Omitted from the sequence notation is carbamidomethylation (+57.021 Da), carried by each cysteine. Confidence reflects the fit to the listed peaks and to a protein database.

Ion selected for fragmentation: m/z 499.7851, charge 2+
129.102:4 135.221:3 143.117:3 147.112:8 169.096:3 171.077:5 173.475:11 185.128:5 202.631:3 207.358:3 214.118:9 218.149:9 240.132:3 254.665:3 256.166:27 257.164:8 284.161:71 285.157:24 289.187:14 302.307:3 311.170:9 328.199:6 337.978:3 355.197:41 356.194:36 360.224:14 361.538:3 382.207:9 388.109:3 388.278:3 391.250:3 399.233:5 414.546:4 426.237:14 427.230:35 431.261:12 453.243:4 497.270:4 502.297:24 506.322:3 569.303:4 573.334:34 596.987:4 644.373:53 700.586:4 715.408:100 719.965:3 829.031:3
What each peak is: 129.102 -> y1-H2O; 147.112 -> y1; 171.077 -> b2; 185.128 -> internal AI; 214.118 -> internal AAA; 218.149 -> y2; 256.166 -> a3; 284.161 -> b3; 285.157 -> internal AAAA; 289.187 -> y3; 355.197 -> b4; 360.224 -> y4; 426.237 -> b5; 431.261 -> y5; 497.270 -> b6; 502.297 -> y6; 573.334 -> y7; 644.373 -> y8; 715.408 -> y9
ID: (fo)-AAIAAAAAAAAK (0.90)
PTMs: formylation on the N-terminus; Chemical formula: C43H75N13O14; Mass error: +0.0 ppm; Share of listed intensity explained: 71%; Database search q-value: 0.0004; Protein match: Large ribosomal subunit protein eL14 (Rpl14-ps1, Q569Z0); Residues: 148-159; Neutral mass: 997.556 Da; Residues the ladder does not order: A1-A2

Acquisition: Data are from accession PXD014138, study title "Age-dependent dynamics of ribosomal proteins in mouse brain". Sample species: Mus musculus. Sample details: strain: CD-1 IGS. Digestion of the proteins employed trypsin. Recorded on Orbitrap Fusion.